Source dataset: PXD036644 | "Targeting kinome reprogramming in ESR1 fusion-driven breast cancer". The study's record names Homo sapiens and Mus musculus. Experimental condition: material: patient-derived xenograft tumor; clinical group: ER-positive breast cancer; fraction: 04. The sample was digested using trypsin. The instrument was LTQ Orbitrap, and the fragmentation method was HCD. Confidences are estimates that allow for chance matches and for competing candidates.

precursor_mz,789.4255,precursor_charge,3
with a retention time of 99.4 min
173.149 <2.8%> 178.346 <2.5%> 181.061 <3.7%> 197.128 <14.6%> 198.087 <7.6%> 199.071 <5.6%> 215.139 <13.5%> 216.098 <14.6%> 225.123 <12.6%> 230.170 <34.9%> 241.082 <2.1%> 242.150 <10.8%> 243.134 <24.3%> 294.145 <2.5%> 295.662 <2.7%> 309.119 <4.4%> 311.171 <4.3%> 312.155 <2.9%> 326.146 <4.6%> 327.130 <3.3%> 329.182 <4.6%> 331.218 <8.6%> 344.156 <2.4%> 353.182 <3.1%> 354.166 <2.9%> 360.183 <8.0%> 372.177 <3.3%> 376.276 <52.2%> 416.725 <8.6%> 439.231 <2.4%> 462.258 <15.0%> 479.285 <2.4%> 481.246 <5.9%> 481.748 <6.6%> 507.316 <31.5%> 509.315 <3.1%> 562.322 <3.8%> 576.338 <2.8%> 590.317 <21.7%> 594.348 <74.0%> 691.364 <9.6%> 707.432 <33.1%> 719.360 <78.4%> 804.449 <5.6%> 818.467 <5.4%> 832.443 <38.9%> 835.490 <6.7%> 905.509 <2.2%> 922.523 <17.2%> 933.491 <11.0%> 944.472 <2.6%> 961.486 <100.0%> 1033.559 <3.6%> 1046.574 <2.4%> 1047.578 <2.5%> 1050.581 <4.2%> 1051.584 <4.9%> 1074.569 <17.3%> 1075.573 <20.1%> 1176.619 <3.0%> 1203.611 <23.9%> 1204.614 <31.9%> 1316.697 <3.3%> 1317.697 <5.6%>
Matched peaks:
  198.087 int QS-H2O
  215.139 int EL-CO
  216.098 int QS
  225.123 int EL-H2O
  230.170 intact tag
  242.150 int LQ
  243.134 int EL
  311.171 int LQS-H2O
  326.146 int QSQ-H2O
  329.182 int LQS
  331.218 b1
  344.156 int QSQ
  354.166 int ELE-H2O
  372.177 int ELE
  376.276 y1
  462.258 b2
  507.316 y2
  562.322 a3
  576.338 y3-H2O
  590.317 b3
  594.348 y3
  691.364 a4
  707.432 y4
  719.360 b4
  804.449 a5
  818.467 y5-NH3
  832.443 b5
  835.490 y5
  922.523 y6
  933.491 a6
  961.486 b6
  1033.559 y7-NH3
  1046.574 a7
  1047.578 a7+i
  1050.581 y7
  1051.584 y7+i
  1074.569 b7
  1075.573 b7+i
  1203.611 b8
  1204.614 b8+i
  1316.697 b9
Putative peptide: (+229.16)-TMQELEIELQSQLSMK(+229.16)
Chance of being right: 0.99
Mods: a TMT 6/10/11-plex tag on the N-terminus and a TMT 6/10/11-plex tag on K16
Molecular formula: C96[13C]8H178N22[15N]2O33S2
Monoisotopic mass: 2365.2639 Da
Bonds covered: 15 of 15
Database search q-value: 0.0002
Precursor neutral mass: 2365.255 Da